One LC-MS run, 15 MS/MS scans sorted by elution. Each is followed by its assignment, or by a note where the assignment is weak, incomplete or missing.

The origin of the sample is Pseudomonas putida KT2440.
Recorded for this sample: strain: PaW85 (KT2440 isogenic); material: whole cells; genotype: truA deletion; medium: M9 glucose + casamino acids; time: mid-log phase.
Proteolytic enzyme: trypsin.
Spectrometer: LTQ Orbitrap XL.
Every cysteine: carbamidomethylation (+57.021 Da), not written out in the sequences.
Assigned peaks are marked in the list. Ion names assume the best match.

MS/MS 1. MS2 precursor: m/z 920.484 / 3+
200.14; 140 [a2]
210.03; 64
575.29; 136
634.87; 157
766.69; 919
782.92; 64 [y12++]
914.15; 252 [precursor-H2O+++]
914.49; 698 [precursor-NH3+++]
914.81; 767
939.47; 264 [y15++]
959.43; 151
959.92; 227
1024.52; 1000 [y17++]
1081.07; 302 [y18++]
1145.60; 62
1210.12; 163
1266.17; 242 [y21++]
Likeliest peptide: QVLEQLGITPDKEVITHCQTHRR at M+1
ID confidence: 55%
Lower-ranked matches: QVLEQ(deam)LGITPDKEVITHCQTHRR, 5%
Deamidation and a 13C precursor both add about 1 Da.

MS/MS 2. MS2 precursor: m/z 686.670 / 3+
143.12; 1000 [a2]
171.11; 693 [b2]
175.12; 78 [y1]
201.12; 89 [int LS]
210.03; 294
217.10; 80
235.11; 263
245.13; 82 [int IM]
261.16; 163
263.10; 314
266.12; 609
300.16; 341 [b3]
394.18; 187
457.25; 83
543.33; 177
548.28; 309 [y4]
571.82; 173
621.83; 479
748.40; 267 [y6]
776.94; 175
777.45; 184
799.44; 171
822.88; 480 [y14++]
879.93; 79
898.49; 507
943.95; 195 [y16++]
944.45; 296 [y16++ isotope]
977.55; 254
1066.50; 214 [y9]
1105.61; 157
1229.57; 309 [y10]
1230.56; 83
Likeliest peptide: AVELSAEKYCSASIMLER at M+1
ID confidence: 90%

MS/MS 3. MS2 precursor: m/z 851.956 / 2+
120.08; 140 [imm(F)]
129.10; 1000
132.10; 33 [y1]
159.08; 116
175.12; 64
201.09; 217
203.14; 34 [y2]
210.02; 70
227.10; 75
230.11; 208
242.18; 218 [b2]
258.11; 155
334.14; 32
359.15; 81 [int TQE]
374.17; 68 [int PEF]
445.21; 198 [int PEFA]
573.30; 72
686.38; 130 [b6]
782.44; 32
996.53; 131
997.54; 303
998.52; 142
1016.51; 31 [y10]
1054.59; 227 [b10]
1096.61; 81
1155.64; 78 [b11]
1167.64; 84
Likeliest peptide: LKPEFAPATVTQESAL at M+1
ID confidence: 90%

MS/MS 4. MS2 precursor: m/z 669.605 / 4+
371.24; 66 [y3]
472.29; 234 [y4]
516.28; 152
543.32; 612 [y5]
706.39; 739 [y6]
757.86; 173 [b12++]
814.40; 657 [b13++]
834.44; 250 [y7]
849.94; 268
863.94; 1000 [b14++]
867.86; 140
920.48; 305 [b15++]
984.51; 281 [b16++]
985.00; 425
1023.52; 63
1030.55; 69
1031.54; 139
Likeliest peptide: RLDACPQEQRPYLVLQYATPVR at M+2
ID confidence: 90%

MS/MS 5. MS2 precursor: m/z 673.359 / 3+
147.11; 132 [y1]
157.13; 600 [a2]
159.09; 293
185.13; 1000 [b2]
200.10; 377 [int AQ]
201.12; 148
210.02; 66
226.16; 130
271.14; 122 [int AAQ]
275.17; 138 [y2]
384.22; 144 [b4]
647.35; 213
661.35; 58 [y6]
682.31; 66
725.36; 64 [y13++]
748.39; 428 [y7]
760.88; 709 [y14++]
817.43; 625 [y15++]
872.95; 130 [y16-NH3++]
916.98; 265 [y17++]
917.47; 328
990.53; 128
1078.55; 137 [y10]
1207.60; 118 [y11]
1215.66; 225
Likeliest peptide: LAAQLAELEAMKSSGELQK at M+1
ID confidence: 95%

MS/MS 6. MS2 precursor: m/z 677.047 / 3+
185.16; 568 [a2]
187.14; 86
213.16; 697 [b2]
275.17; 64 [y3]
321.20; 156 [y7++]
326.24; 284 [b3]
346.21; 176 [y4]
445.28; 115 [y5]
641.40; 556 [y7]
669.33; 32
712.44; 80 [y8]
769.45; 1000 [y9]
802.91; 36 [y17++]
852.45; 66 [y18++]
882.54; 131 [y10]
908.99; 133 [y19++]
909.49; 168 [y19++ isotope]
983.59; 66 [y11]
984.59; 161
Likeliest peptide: VLLVANGEEVTIGAPVVAGAK, carrying a sodium ion in place of a proton (+21.982 Da) at an undetermined site
ID confidence: 90%

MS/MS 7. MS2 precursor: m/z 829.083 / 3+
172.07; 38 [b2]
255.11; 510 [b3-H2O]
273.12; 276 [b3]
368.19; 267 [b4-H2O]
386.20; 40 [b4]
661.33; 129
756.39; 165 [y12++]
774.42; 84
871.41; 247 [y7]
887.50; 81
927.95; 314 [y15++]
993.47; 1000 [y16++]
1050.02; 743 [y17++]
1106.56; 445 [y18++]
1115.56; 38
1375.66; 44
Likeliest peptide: NGTLIMIDDERILEHLSEEEK at M+1
ID confidence: 45%
Lower-ranked matches: NGTLIMIDDERILEHLTDEEK at M+1, 45%
Another sequence also explains some of the peaks.

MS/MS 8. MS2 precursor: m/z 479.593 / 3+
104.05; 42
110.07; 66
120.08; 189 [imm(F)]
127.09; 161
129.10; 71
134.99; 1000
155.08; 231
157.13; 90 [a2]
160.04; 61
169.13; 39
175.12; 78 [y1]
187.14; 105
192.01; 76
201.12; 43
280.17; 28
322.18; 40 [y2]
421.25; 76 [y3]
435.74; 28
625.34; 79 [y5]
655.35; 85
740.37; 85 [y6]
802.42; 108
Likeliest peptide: ALDPVTVDGFVFR at M+1
ID confidence: 90%

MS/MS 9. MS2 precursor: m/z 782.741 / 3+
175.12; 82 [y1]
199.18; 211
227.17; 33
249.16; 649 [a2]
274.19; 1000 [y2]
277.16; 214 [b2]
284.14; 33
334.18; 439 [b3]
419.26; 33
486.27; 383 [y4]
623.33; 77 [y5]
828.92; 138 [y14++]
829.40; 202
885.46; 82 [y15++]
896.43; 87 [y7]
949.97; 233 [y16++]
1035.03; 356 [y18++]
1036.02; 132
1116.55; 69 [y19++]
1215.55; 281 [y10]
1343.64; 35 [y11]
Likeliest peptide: LYGIEIAELKGFDSWHPDVR at M+1
ID confidence: 90%

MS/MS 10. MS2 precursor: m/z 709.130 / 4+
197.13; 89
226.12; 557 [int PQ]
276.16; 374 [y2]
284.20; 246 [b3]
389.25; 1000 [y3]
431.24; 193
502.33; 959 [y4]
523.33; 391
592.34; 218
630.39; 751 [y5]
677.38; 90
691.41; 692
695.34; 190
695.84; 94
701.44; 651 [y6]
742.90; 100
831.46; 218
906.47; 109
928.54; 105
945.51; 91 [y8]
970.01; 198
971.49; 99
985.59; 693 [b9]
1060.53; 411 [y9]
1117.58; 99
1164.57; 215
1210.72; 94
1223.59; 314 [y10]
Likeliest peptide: ALVVALRDFPQINATYDDEAQIITR at M+1
ID confidence: 85%

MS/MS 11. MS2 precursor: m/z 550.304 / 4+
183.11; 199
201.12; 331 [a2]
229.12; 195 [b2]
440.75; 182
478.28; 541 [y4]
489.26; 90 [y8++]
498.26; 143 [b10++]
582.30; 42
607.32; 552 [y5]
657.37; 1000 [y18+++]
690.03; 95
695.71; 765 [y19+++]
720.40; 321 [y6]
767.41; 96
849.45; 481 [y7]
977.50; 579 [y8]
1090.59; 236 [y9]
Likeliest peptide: LDGPVRGN(deam)GKIIQELEGVFR
ID confidence: 80%

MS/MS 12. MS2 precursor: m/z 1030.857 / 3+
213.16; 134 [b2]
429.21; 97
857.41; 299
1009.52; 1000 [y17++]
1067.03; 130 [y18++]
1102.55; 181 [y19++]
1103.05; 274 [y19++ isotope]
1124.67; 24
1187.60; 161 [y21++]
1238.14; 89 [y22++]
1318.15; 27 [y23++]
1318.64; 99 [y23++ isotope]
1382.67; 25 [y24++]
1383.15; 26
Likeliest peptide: LVIECTGLADPAPVAQTFFIDEELRER at M+1
ID confidence: 90%

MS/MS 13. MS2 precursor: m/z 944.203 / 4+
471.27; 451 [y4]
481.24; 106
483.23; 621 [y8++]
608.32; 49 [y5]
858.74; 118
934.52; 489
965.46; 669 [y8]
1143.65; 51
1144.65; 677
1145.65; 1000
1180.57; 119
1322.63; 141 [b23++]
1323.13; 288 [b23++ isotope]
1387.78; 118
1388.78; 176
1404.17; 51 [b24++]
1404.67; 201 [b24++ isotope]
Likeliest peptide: YASDLVEFIREETADHFHLEVAAYPEMHPQAR at M+2
ID confidence: 55%
Lower-ranked matches: HANELVEFIREETGDHFHIEVAAYPEMHPQAR at M+1, 5%
Another sequence also explains some of the peaks.

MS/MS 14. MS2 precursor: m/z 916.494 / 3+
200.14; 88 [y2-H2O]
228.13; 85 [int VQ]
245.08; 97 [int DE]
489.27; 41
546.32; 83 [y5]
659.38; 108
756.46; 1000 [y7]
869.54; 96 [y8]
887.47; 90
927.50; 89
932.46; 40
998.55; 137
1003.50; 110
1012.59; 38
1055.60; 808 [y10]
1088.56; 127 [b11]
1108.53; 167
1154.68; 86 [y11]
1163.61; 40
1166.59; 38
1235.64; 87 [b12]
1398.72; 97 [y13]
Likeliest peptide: GKFELANGGTLFLDEVGELPLTVQAK at M+1
ID confidence: 90%

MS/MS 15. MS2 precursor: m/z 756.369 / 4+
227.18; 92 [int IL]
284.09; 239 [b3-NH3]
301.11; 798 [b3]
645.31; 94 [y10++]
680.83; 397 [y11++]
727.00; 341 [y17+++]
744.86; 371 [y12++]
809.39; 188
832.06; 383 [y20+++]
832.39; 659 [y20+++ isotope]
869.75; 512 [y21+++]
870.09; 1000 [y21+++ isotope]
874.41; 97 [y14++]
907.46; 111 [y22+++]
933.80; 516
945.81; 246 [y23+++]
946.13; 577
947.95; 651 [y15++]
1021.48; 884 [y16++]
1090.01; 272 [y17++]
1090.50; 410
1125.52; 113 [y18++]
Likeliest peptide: GQDILMLAHFFMQQACTQIQRPACR at M+2
ID confidence: 99%